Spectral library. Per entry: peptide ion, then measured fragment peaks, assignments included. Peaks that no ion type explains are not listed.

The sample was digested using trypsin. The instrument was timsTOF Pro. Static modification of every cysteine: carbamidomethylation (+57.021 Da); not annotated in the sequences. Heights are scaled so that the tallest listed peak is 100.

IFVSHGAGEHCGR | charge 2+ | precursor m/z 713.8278
261.155 [23.63] [b2], 360.228 [17.96] [b3]
447.253 [22.87] [b4], 490.704 [60.32] [y9²⁺]
525.218 [28.74] [y10-H2O²⁺], 534.216 [44.43] [y10²⁺]
556.315 [30.82] [a5], 566.305 [37.24] [b5-H2O]
583.754 [100.00] [y11²⁺], 584.303 [24.21] [b5]
641.335 [27.41] [b6], 657.280 [38.19] [y12²⁺]
657.786 [38.19] [y12²⁺+i], 786.320 [14.56] [y7]
843.361 [19.85] [y8], 980.396 [27.79] [y9]
1067.423 [26.67] [y10], 1313.579 [17.40] [y12]
Reliability: firm